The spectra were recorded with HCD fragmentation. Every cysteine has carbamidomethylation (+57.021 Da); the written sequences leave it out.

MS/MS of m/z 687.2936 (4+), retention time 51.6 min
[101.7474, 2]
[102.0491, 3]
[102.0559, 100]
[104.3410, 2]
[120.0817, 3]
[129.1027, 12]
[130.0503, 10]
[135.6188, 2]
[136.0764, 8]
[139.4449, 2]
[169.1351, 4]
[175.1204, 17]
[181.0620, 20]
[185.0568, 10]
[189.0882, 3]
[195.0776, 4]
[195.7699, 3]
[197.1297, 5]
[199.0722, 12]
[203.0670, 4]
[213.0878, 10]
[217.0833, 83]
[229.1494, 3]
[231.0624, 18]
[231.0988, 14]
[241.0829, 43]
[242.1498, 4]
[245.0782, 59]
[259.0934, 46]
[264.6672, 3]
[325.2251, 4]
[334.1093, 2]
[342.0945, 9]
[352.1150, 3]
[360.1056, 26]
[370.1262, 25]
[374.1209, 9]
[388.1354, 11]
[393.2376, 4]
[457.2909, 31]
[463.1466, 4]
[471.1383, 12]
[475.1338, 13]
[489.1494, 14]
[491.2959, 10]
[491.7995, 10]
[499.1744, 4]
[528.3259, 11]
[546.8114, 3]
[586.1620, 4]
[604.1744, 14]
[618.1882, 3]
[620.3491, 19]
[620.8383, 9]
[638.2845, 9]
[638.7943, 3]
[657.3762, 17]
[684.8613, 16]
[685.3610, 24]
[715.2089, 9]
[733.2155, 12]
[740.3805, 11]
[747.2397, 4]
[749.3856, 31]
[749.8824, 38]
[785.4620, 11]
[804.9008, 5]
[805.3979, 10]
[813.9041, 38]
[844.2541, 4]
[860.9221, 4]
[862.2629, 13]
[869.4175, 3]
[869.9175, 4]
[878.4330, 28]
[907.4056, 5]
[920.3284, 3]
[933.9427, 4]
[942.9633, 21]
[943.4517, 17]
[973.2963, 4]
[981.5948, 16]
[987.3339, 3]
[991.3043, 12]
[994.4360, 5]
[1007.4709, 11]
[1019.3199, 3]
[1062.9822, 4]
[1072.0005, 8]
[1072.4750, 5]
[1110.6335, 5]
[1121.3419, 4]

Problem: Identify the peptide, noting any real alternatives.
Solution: DEDDEEEEEEEEEEPVKEAPGKR (confident, 99%)

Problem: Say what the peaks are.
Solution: 102.0559 = E immonium | 217.0833 = a2 | 245.0782 = b2 | 259.0934 = int(EE) | 241.0829 = int(EE-18) | 813.9041 = y14^2 | 749.8824 = y13^2 iso1 | 749.3856 = y13^2 | 457.2909 = y4 | 878.4330 = y15^2 | 360.1056 = b3 | 370.1262 = int(EEE-18) | 685.3610 = y12^2 iso1 | 942.9633 = y16^2 | 620.3491 = y11^2 | 231.0624 = int(DD) | 175.1204 = y1 | 657.3762 = y6 | 684.8613 = y12^2 | 981.5948 = y9 | 604.1744 = b5 | 231.0988 = int(EE-28) | 489.1494 = int(EDDE) | 862.2629 = b7 | 475.1338 = b4 | 991.3043 = b8 | 733.2155 = b6 | 528.3259 = y5 | 1007.4709 = y17^2 | 785.4620 = y7 | 388.1354 = int(EEE) | 740.3805 = y13-18^2 | 491.7995 = y9^2 iso1 | 805.3979 = y14-17^2 | 491.2959 = y9^2 | 374.1209 = int(DEE) | 715.2089 = b6-18 | 342.0945 = b3-18 | 1072.0005 = y18^2 | 804.9008 = y14-18^2 | 197.1297 = int(PV) | 1110.6335 = y10 | 869.9175 = y15-17^2 | 1062.9822 = y18-18^2 | 933.9427 = y16-18^2 | 325.2251 = int(PVK) | 203.0670 = int(DD-28) | 844.2541 = b7-18 | 169.1351 = int(PV-28) | 973.2963 = b8-18 | 393.2376 = y7^2 | 586.1620 = b5-18 | 869.4175 = y15-18^2 | 264.6672 = y5^2 | 546.8114 = y10-18^2 | 229.1494 = y4^2

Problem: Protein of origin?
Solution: Nucleolin (NCL, P19338), residues 258 to 280.